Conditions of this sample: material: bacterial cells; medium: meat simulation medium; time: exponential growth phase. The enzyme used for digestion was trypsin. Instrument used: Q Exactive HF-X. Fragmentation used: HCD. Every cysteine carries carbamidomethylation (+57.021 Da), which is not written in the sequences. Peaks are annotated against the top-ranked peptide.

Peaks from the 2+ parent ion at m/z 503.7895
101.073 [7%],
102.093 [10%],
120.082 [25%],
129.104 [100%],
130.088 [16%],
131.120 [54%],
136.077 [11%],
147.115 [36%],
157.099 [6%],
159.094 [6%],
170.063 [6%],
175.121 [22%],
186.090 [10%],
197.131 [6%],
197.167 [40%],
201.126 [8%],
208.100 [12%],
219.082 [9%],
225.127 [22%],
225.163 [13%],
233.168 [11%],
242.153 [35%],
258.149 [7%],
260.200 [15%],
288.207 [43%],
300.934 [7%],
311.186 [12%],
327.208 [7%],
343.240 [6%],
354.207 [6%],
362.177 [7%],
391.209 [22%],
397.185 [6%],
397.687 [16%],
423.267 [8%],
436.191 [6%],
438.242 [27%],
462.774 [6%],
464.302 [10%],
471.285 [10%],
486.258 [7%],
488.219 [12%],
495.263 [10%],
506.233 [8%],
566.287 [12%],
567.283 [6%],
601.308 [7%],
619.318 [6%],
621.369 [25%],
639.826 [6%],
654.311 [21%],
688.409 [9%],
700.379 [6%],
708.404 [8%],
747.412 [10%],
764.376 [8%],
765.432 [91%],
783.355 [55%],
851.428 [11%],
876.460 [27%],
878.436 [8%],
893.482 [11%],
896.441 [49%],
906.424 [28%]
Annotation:
y1 +K	147.115
y2 +I	260.200
y3 +Y	423.267
y5 +PT	621.369
y5^2+	311.186
y6 +S	708.404
y7 +G	765.432
y8 +Q	893.482
b2 +LQ	242.153
y1-H2O	129.104
y1-NH3	130.088
y7-H2O	747.412
y8-NH3	876.460
y8-H2O^2+	438.242
b2-NH3	225.127
b6-NH3	567.283
internal PTY	362.177
imm(Q)	101.073
imm(Y)	136.077
Best hit: LQGSPTYIK 0.75 / LQGSPTYLK 0.20
These differ only by I and L, which have the same mass.